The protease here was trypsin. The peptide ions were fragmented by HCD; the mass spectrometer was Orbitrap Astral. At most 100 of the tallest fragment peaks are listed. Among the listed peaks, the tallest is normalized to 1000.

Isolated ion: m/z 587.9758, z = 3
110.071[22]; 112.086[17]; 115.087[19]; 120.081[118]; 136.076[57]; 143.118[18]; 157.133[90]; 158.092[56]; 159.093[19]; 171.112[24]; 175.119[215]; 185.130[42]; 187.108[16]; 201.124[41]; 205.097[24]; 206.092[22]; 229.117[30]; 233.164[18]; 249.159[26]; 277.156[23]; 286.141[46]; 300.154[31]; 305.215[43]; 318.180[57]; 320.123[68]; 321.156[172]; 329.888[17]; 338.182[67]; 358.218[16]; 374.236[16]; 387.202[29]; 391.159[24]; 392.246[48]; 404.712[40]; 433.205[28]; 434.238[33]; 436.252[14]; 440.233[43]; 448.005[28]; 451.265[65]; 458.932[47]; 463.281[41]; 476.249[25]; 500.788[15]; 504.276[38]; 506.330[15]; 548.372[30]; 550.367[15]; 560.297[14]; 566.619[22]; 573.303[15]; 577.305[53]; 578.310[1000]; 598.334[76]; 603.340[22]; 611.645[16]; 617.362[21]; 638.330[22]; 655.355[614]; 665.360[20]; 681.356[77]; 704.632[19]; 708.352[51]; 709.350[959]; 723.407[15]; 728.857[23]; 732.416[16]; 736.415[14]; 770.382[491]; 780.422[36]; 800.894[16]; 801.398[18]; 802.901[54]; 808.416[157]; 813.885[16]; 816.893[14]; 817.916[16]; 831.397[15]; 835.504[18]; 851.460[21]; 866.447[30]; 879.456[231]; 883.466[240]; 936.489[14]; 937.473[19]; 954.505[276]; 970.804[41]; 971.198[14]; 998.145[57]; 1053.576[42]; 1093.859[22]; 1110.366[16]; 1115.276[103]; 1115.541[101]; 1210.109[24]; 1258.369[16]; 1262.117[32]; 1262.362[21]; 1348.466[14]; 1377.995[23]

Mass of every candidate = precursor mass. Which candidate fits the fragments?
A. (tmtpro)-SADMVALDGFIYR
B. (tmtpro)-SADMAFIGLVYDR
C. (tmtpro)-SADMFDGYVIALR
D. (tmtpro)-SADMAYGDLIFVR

Best fit: A
How many b and y ions does each candidate match? 15 for A, 7 for B, 6 for C and 6 for D.

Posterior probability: 99%
Fragment annotation: 112.09 is imm. R-NH3; 120.08 is imm. F; 136.08 is imm. Y; 143.12 is internal-VA-CO; 157.13 is internal-AL-CO; 158.09 is y1-NH3; 171.11 is internal-VA; 175.12 is y1; 185.13 is internal-AL; 201.12 is internal-LD-CO; 205.10 is internal-GF; 229.12 is internal-LD; 249.16 is internal-IY-CO; 277.16 is internal-IY; 286.14 is internal-LDG; 300.15 is internal-ALD; 305.22 is cleaved tag; 318.18 is internal-GFI; 320.12 is internal-DGF; 321.16 is y2-NH3; 338.18 is y2; 392.25 is b1; 433.21 is internal-LDGF; 434.24 is y3-NH3; 451.27 is y3; 463.28 is b2; 560.30 is b3-H2O; 578.31 is b3; 598.33 is y4; 638.33 is y5-NH3; 655.36 is y5; 681.36 is a4; 709.35 is b4; 770.38 is y6; 780.42 is a5; 808.42 is b5; 851.46 is a6; 866.45 is y7-NH3; 879.46 is b6; 883.47 is y7; 936.49 is y8-H2O; 937.47 is y8-NH3; 954.51 is y8; 1053.58 is y9